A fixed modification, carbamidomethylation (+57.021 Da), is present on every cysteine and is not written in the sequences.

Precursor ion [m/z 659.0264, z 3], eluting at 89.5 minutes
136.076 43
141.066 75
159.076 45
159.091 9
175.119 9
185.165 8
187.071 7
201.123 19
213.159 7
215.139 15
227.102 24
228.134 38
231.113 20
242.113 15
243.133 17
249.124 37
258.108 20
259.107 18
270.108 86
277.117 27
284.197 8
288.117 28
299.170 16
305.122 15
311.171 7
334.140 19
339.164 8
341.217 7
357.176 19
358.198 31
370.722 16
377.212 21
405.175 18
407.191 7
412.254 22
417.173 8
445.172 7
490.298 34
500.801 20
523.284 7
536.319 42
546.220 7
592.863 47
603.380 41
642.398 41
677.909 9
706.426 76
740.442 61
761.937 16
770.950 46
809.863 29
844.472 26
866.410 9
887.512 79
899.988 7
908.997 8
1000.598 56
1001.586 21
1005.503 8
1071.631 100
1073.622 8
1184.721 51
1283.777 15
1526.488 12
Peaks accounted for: [(175.12, "y1 +R"), (377.21, "y3 +TT"), (490.30, "y4 +L"), (603.38, "y5 +L"), (740.44, "y6 +H"), (370.72, "y6(2+)"), (887.51, "y7 +F"), (1000.60, "y8 +L"), (500.80, "y8(2+)"), (1071.63, "y9 +A"), (536.32, "y9(2+)"), (1184.72, "y10 +I"), (592.86, "y10(2+)"), (1283.78, "y11 +V"), (642.40, "y11(2+)"), (677.91, "y12(2+) +A"), (706.43, "y13(2+) +G"), (770.95, "y14(2+) +E"), (844.47, "y15(2+) +F"), (909.00, "y16(2+) +E"), (159.08, "b2 +GT"), (288.12, "b3 +E"), (761.94, "y14-H2O(2+)"), (899.99, "y16-H2O(2+)"), (141.07, "b2-H2O"), (270.11, "b3-H2O"), (417.17, "b4-H2O"), (546.22, "b5-H2O"), (185.17, "int(VI-CO)"), (187.07, "int(EG)"), (213.16, "int(VI)"), (215.14, "int(LT)"), (228.13, "int(GAV)"), (249.12, "int(EF-CO)"), (258.11, "int(EGA)"), (259.11, "int(EF-H2O)"), (277.12, "int(EF)"), (284.20, "int(AVI)"), (334.14, "int(FEG)"), (341.22, "int(GAVI)"), (357.18, "int(EGAV)"), (405.18, "int(FEGA)")]
Sequence: GTEFEGAVIALFHLLTTR
Match confidence: almost certain, 99%
PTMs: none
Elemental formula: C91H143N23O26
Backbone bonds with an ion: 15 of 17
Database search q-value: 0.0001
Protein match: Translocon Sec61/SecY plug domain-containing protein (PSYICH_LOCUS3357, A0A9P0CQ64)
Position in protein: 206-223
Protein's organism: Psylliodes chrysocephalus
Stretches of unproven order: G1-T2

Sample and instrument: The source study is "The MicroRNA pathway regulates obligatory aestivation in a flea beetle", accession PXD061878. The sample analysed here came from Psylliodes chrysocephalus. The sample: material: whole body, adult females (pool of 4). Proteins were proteolysed with trypsin. Instrument: Q Exactive; fragmentation: HCD.